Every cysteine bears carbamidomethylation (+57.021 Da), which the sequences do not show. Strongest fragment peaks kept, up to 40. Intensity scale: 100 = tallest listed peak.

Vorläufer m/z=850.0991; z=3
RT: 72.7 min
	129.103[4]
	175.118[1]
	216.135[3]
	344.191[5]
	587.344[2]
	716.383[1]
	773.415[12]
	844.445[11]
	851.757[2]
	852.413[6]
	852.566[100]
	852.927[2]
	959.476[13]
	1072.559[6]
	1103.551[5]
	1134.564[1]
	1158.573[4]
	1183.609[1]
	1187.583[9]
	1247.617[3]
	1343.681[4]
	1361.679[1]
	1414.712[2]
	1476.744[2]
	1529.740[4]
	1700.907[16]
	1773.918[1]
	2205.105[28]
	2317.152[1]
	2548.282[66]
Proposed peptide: SKQPSLSYKDAGVDIDAGEALVER
Chance of being right: 99%
Error: -2.4 ppm
Species: Pseudomonas fluorescens
Observed mass: 2547.275 Da
Residues whose order the peaks leave open: S1-K2, P4-K9, G12-V13, A20-E23
Annotation: parent = 2548.28; y(21) = 2205.11; y(9) = 959.48; y(7) = 773.42; y(8) = 844.45; y(11) = 1187.58; y(10) = 1072.56; b(3) = 344.19; y(13) = 1343.68; y(22)-NH3^2 = 1158.57; y(15) = 1529.74; b(2) = 216.14; y(5) = 587.34; y(14) = 1414.71; b(14) = 1476.74; b(16)^2 = 852.93; b(13) = 1361.68; y(6) = 716.38; b(10) = 1134.56; y(1) = 175.12

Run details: The sample is from Pseudomonas fluorescens. Peptides were generated by digestion with trypsin. Spectra from TripleTOF 6600.